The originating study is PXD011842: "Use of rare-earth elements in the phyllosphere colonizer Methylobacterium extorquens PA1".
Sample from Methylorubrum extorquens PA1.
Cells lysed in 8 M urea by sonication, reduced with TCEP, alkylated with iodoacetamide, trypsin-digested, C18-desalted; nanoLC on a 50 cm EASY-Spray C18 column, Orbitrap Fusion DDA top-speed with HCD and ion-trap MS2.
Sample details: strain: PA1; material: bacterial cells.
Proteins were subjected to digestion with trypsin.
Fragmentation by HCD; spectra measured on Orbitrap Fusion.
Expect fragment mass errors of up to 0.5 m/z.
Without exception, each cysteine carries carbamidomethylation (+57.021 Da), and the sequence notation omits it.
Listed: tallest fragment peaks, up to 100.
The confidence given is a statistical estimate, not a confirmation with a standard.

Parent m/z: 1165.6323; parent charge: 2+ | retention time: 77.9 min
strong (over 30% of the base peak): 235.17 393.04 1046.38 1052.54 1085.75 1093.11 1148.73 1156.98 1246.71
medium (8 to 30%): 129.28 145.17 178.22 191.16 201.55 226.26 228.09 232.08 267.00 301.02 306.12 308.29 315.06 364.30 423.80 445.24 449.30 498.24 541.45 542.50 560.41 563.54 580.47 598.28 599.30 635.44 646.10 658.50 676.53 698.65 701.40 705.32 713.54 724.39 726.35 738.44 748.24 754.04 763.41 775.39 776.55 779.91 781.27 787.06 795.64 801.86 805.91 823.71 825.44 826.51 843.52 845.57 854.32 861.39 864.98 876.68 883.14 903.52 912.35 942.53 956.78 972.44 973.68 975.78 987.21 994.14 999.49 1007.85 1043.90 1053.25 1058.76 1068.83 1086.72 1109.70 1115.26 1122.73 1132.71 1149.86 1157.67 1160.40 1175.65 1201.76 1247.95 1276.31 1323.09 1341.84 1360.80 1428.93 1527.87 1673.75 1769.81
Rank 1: INPHTIQVSLAAPYPGTFLYK (high)
PTMs: none; Calculated mass: 2329.2471 Da; Explained intensity: 16%; Bonds covered: 5 of 20; From protein: Hopanoid biosynthesis associated radical SAM protein HpnJ (hpnJ, A0A1S1P5S0); Residues: 365-385; Species: Methylorubrum extorquens; Neutral mass: 2329.250 Da
Assigned peaks:
b2	228.09
b3-NH3	308.29
b4-NH3	445.24
b6-H2O	658.50
b6	676.53
y7	825.44
b8	903.52
b9-H2O	972.44
y19^2	1052.54
y9	1085.75
y9 M+1	1086.72
parent-H2O^2	1156.98
b11-NH3	1157.67